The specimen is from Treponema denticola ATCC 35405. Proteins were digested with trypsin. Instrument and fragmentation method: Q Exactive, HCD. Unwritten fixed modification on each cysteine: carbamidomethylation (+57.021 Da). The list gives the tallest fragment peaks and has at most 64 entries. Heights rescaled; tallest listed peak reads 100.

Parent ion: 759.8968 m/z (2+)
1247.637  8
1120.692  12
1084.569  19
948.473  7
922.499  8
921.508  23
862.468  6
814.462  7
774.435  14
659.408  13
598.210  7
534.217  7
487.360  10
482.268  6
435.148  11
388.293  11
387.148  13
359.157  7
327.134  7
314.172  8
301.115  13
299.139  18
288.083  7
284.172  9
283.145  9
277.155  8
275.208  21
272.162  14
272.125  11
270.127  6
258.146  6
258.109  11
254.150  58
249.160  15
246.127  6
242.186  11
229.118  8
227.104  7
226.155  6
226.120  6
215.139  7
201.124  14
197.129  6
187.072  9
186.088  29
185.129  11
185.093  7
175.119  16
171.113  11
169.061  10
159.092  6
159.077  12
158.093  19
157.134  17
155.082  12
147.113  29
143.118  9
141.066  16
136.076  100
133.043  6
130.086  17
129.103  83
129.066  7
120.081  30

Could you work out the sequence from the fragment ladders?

Since the precursor at m/z 759.8968 has charge 2+, its neutral mass is 1517.779 Da.

The y ions, taken from the C-terminus, build up from water plus a proton (19.018):
y1 147.113: +128.095 = K
y2 275.208: +128.095 = K
y3 388.293: +113.085 = L/I
y4 487.360: +99.067 = V
y6 659.408: +172.048 = a gap consistent with D + G
y7 774.435: +115.027 = D
y8 921.508: +147.073 = F
y9 1084.569: +163.061 = Y
y10 1247.637: +163.068 = Y
Last y ion to whole peptide (MH+): 271.15 = residues left unassigned

Stepping through the b ions from the N-terminus, beginning from a proton (1.007):
b2 159.077: +158.070 = a gap consistent with A + S, or G + T
b3 272.162: +113.085 = L/I

Combined: {158.070}LYYFD{172.048}VLKK. These steps give only the mass of each gap. Leu and Ile weigh the same, so both are written L.

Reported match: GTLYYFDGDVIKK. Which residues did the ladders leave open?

The gap of 158.070 is GT, calculated 158.069.
The gap of 172.048 is GD, calculated 172.048.
The whole peptide comes to 1517.777 Da, against 1517.779 measured.

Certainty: secure
Annotation: 120.081: imm. F, 129.103: y1-H2O, 130.086: y1-NH3, 136.076: imm. Y, 141.066: b2-H2O, 147.113: y1, 159.077: b2, 197.129: int. TL-H2O, 215.139: int. TL, 242.186: int. IK, 249.160: int. LY-CO, 254.150: b3-H2O, 272.125: int. GDV, 272.162: b3, 275.208: y2, 277.155: int. LY, 288.083: int. DGD, 299.139: int. YY-CO, 327.134: int. YY, 388.293: y3, 435.148: int. FDGD, 487.360: y4, 659.408: y6, 774.435: y7, 921.508: y8, 1084.569: y9, 1247.637: y10